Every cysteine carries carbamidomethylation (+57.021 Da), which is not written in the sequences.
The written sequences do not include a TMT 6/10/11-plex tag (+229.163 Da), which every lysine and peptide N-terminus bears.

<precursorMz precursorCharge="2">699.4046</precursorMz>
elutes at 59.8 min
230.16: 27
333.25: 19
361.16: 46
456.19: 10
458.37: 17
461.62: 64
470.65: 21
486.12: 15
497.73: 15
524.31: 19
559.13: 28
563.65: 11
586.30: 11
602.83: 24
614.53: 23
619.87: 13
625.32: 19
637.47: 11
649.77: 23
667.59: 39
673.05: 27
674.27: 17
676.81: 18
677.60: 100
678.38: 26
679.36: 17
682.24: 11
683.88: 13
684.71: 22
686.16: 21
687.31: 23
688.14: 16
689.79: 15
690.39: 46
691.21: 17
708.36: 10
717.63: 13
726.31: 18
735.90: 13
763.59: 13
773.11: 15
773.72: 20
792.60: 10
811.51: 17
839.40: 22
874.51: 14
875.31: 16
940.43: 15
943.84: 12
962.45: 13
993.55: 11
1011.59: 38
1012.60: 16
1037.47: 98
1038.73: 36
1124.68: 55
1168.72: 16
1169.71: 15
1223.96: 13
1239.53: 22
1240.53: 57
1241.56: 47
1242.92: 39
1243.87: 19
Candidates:
1. MYTTLTALVR, 99%
Mods: only the fixed ones | Formula: C60[13C]4H109N14[15N]O17S | Precursor error: -0.3 ppm | Share of listed intensity explained: 32% | Protein match: Fanconi anemia group I protein (FANCI, Q9NVI1) | Protein's organism: Homo sapiens | Neutral mass: 1396.795 Da
Peak assignments:
1037.47 → y9
1124.68 → b8
690.39 → p-H2O++
361.16 → b1
1011.59 → b7
559.13 → y5
839.40 → b5
333.25 → a1
625.32 → b3
524.31 → b2
726.31 → b4
458.37 → y4
1012.60 → b7 13C
940.43 → b6
874.51 → y8
993.55 → b7-H2O
708.36 → b4-H2O

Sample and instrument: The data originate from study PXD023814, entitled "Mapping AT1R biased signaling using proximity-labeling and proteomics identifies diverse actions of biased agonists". organism=Homo sapiens. Sample conditions: material: cells (streptavidin-enriched proximity-labeled proteins); genotype: doxycycline-inducible AT1R-APEX overexpression; extract: biotin-streptavidin enrichment; method: TMT multiplexed labeling, Orbitrap. Cleaved with trypsin. The data were collected using CID fragmentation. Fragment m/z values are accurate only to about 0.5.